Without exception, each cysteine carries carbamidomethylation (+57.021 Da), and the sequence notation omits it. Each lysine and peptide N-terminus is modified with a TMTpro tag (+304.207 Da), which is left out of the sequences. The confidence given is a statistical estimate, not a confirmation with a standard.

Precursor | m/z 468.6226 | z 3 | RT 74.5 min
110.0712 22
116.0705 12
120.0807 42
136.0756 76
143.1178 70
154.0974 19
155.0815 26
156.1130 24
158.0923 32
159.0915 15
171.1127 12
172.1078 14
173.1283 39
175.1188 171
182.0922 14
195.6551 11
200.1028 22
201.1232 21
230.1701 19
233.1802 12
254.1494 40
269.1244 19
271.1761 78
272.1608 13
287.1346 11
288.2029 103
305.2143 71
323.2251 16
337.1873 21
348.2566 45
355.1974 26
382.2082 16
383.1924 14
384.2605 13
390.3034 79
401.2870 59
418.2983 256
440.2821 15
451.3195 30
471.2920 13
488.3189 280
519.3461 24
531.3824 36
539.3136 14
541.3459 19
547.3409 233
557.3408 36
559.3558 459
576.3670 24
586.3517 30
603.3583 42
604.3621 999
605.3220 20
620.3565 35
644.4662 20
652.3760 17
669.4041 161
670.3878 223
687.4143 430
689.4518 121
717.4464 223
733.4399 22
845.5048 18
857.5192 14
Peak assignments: 175.1188 (y(1)+ +R); 288.2029 (y(2)+ +L); 401.2870 (y(3)+ +I); 488.3189 (y(4)+ +S); 559.3558 (y(5)+ +A); 687.4143 (y(6)+ +Q); 857.5192 (y(8)+ +GI); 418.2983 (b(1)+ +L); 547.3409 (b(2)+ +E); 604.3621 (b(3)+ +G); 717.4464 (b(4)+ +I); 845.5048 (b(5)+ +Q); 158.0923 (y(1)-NH3+); 271.1761 (y(2)-NH3+); 384.2605 (y(3)-NH3+); 471.2920 (y(4)-NH3+); 541.3459 (y(5)-H2O+); 669.4041 (y(6)-H2O+); 670.3878 (y(6)-NH3+); 586.3517 (b(3)-H2O+); 390.3034 (a(1)+); 519.3461 (a(2)+); 576.3670 (a(3)+); 689.4518 (a(4)+); 143.1178 (internal GI-CO); 171.1127 (internal GI); 172.1078 (internal QA-CO); 173.1283 (internal SI-CO); 200.1028 (internal QA); 201.1232 (internal SI); 254.1494 (internal ASI-H2O); 269.1244 (internal QAS-H2O); 272.1608 (internal ASI); 287.1346 (internal QAS); 305.2143 (intact tag)
Best candidate: LEGIQASILR - near certain
Mods: only the fixed ones
Chemical formula: C56[13C]7H111N15[15N]2O18
Calculated mass: 1402.8469 Da
From protein: Fibrinogen C domain containing 1 (Fibcd1, D4ADA1)
Location: 108-117
Taxon: Rattus norvegicus
Residues whose order the peaks leave open: none

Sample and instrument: This one is from Rattus norvegicus. Sample details: material: hippocampus; time: aged (70 weeks old at start); tmt mix: ethanol gavage and water gavage rats; fraction: 9. The peptides come from proteins digested with trypsin. Measurements were performed with Q Exactive HF as the instrument.